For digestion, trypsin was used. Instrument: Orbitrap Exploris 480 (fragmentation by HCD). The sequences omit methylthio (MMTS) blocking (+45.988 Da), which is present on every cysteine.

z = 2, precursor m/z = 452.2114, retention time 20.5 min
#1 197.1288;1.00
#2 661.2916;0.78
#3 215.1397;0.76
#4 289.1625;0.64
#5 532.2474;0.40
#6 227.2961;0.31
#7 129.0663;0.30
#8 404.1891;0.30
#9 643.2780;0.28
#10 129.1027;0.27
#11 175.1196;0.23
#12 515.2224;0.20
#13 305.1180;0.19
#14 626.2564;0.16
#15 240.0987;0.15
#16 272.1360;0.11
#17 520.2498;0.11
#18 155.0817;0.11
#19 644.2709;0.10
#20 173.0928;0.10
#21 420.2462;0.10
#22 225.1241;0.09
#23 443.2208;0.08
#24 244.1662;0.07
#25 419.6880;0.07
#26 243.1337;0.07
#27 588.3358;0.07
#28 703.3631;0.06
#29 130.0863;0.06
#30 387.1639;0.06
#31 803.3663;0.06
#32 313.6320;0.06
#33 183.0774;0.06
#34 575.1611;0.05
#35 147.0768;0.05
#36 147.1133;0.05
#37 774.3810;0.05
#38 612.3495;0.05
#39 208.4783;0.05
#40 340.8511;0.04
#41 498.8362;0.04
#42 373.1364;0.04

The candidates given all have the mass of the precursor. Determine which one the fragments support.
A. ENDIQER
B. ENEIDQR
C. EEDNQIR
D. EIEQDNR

Pick D, EIEQDNR. Matched b and y ions: 2 for A, 3 for B, 2 for C and 7 for D.

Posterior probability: 99%
Fragment ions: 175.1196 = y1; 289.1625 = y2; 404.1891 = y3; 532.2474 = y4; 661.2916 = y5; 774.3810 = y6; 243.1337 = b2; 272.1360 = y2-NH3; 387.1639 = y3-NH3; 515.2224 = y4-NH3; 643.2780 = y5-H2O; 644.2709 = y5-NH3; 225.1241 = b2-H2O; 215.1397 = a2; 373.1364 = internal EQD